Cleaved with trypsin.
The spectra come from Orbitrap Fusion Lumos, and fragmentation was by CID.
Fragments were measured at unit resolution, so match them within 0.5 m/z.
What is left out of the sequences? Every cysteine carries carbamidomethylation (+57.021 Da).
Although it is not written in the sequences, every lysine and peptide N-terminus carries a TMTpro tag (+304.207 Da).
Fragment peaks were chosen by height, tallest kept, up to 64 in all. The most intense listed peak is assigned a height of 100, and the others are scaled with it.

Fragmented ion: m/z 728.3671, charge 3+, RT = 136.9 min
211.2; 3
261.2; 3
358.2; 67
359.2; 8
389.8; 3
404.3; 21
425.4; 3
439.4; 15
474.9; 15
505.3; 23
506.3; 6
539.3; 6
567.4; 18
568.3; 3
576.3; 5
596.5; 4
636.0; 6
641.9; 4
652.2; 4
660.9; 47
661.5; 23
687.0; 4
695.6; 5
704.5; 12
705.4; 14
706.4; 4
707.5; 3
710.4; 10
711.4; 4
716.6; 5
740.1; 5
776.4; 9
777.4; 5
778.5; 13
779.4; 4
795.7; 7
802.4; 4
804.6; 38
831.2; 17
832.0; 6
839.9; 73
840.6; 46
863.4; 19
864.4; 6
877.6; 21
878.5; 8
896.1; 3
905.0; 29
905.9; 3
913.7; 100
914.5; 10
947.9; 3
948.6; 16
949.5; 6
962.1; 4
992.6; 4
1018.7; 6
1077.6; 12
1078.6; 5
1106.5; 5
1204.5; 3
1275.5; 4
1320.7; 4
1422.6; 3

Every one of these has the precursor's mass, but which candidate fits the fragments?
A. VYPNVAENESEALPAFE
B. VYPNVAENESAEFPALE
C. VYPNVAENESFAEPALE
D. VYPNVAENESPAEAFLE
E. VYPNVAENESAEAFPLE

E fits best.

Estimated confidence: 0.99
Matched peaks:
* 261.2 = y(2)
* 358.2 = y(3)
* 359.2 = y(3) isotope
* 404.3 = b(1)
* 439.4 = b(5)^2+
* 474.9 = b(6)^2+
* 505.3 = y(4)
* 506.3 = y(4) isotope
* 567.4 = b(2)
* 568.3 = b(2) isotope
* 576.3 = y(5)
* 596.5 = b(8)^2+
* 660.9 = b(9)^2+
* 695.6 = b(10)-H2O^2+
* 704.5 = b(10)^2+
* 705.4 = y(6)
* 706.4 = y(6) isotope
* 740.1 = b(11)^2+
* 776.4 = y(7)
* 777.4 = y(7) isotope
* 778.5 = b(4)
* 779.4 = b(4) isotope
* 804.6 = b(12)^2+
* 831.2 = b(13)-H2O^2+
* 839.9 = b(13)^2+
* 863.4 = y(8)
* 864.4 = y(8) isotope
* 877.6 = b(5)
* 878.5 = b(5) isotope
* 913.7 = b(14)^2+
* 948.6 = b(6)
* 949.5 = b(6) isotope
* 962.1 = b(15)^2+
* 992.6 = y(9)
* 1018.7 = b(16)^2+
* 1077.6 = b(7)
* 1078.6 = b(7) isotope
* 1106.5 = y(10)
* 1320.7 = b(9)